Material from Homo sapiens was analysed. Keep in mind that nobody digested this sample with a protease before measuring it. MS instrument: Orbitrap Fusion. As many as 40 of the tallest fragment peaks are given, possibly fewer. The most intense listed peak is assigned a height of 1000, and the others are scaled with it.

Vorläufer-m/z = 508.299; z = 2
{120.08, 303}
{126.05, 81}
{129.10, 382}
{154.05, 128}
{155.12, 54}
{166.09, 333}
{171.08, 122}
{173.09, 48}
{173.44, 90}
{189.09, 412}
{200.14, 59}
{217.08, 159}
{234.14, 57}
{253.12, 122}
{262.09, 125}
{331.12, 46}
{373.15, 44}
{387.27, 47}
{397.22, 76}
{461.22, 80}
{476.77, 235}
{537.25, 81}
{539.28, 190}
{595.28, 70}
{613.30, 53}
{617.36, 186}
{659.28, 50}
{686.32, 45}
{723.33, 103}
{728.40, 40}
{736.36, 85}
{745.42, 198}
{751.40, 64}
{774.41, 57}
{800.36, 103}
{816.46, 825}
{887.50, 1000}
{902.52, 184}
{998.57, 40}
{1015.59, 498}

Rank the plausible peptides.
1. KAAQTERVL (very strong, 99%)

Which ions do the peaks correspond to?
y3	387.27
y5	617.36
y6	745.42
y7	816.46
y8	887.50
b2	200.14
y6-NH3	728.40
parent	1015.59
Looks chimeric with: SENM[Oxidation]KASSF (2+), giving y1 166.09, b2 217.08, y2 253.12, b3 331.12, y5 539.28, y6 686.32, y7 800.36